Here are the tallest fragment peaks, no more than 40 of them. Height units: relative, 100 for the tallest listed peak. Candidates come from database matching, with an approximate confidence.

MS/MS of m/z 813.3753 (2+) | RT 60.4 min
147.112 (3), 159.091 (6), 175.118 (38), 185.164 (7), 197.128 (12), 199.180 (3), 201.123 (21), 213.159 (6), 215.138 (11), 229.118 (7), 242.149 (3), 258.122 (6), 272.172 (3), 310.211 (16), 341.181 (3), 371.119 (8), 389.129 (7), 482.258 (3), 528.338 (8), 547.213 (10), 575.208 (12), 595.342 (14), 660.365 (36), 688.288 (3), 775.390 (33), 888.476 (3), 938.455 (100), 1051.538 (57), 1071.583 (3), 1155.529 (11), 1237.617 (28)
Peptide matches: {"DN[Deamidated]SAWIYDGVELSR": "probable, 85%"}
PTMs: deamidation on N2
Chemical formula: C71H104N18O26
Backbone bonds with an ion: 6 of 13
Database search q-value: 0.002
Observed mass: 1624.736 Da
Order not shown by the fragments: D1-A4, G9-S13
Fragment annotation:
147.112 3 n/a
159.091 6 imm(W)
175.118 38 y1
185.164 7 n/a
197.128 12 n/a
199.180 3 n/a
201.123 21 internal-LS
213.159 6 n/a
215.138 11 n/a
229.118 7 internal-VE
242.149 3 n/a
258.122 6 internal-AW
272.172 3 n/a
310.211 16 n/a
341.181 3 n/a
371.119 8 b4-H2O
389.129 7 b4
482.258 3 n/a
528.338 8 n/a
547.213 10 a5
575.208 12 b5
595.342 14 n/a
660.365 36 y6
688.288 3 b6
775.390 33 y7
888.476 3 n/a
938.455 100 y8
1051.538 57 y9
1071.583 3 n/a
1155.529 11 n/a
1237.617 28 y10

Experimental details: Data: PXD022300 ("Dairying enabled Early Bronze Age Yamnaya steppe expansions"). The sample: organism: Homo sapiens; material: dental calculus (ancient). Protease used: trypsin. Acquired on Q Exactive HF.